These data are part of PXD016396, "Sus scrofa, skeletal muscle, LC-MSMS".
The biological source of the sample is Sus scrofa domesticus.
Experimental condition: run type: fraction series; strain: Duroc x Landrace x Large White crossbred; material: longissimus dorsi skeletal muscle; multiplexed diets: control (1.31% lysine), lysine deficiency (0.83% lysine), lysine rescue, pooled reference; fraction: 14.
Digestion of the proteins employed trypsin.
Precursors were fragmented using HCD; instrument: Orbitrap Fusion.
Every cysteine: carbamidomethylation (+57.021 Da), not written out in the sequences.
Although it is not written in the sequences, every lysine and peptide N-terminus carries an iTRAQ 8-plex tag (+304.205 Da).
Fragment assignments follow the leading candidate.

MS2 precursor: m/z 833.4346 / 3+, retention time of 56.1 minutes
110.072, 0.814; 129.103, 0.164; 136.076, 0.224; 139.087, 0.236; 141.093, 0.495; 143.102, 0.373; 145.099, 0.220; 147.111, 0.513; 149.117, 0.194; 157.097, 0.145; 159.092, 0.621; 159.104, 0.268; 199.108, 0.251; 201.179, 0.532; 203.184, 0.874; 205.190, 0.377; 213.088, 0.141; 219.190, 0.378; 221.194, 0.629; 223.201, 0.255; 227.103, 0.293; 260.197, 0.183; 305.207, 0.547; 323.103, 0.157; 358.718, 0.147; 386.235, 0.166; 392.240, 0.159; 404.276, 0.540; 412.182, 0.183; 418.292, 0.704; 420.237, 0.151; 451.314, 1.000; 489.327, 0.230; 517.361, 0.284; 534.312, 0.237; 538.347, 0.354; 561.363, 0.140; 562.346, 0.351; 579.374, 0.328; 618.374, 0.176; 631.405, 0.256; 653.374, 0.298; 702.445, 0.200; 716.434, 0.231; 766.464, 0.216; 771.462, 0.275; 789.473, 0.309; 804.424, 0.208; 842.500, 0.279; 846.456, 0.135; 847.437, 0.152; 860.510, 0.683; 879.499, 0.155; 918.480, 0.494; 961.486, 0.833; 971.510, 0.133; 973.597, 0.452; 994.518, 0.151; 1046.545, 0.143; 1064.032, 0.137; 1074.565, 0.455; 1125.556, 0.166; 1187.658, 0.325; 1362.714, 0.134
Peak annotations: 451.314: y1+ | 579.374: y2+ | 716.434: y3+ | 358.718: y3++ | 879.499: y4+ | 994.518: y5+ | 1125.556: y6+ | 418.292: b1+ | 489.327: b2+ | 618.374: b3+ | 846.456: b5+ | 961.486: b6+ | 1074.565: b7+ | 1187.658: b8+ | 561.363: y2-H2O+ | 562.346: y2-NH3+ | 110.072: immonium H | 136.076: immonium Y | 159.092: immonium W
Matches:
1) IAENNDLLWMDYHQK (prob. 99%)
Matched intensity: 34% | Backbone bonds with an ion: 13 of 14 | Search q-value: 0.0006 | Measured neutral mass: 2497.282 Da | Stretches of unproven order: none